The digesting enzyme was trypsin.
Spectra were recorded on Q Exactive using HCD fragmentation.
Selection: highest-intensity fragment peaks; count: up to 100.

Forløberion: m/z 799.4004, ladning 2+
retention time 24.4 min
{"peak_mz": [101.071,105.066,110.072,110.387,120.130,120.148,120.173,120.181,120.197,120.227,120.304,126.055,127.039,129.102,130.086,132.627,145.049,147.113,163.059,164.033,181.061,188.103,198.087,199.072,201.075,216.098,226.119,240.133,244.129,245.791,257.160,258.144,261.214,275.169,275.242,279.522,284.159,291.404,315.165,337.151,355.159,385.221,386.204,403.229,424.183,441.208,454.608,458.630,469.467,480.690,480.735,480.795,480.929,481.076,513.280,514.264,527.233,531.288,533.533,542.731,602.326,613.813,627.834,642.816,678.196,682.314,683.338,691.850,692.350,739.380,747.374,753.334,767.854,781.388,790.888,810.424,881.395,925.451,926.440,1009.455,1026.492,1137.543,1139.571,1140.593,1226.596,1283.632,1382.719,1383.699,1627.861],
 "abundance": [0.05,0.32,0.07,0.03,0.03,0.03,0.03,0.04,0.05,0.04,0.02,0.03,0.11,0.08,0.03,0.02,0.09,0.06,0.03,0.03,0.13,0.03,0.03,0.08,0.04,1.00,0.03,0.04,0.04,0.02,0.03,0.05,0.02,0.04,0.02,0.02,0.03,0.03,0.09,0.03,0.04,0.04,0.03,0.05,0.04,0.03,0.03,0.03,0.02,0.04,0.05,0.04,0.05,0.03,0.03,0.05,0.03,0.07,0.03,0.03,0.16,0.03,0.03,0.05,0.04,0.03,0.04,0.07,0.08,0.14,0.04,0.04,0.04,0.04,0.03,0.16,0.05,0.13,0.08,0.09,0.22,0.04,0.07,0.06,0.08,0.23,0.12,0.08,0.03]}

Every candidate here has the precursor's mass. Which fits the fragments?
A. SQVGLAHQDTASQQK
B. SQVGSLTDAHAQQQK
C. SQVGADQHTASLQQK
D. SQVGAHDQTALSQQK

Option B.

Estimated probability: 0.99
Peak identities: b2 216.10; y12 1283.63; y9 1026.49; y7 810.42; y5 602.33; y6 739.38; y8 925.45; y13 1382.72; y9-NH3 1009.46; b3 315.17; y13++ iso1 692.35; y11 1226.60; b2-NH3 199.07; y1-H2O 129.10; y4 531.29; y13++ 691.85; y10 1139.57; imm H 110.07; y1 147.11; y2-NH3 258.14; imm Q 101.07; y3 403.23; y4-NH3 514.26; y2 275.17; y14-NH3++ 747.37; y3-H2O 385.22; y13-NH3++ 683.34; internal-VGS 244.13; b4-NH3 355.16; a2 188.10; y3-NH3 386.20; parent-NH3++ 790.89; y2-H2O 257.16; b5-H2O 441.21; y1-NH3 130.09; b2-H2O 198.09; y4-H2O 513.28; y11++ 613.81; internal-VGS-H2O 226.12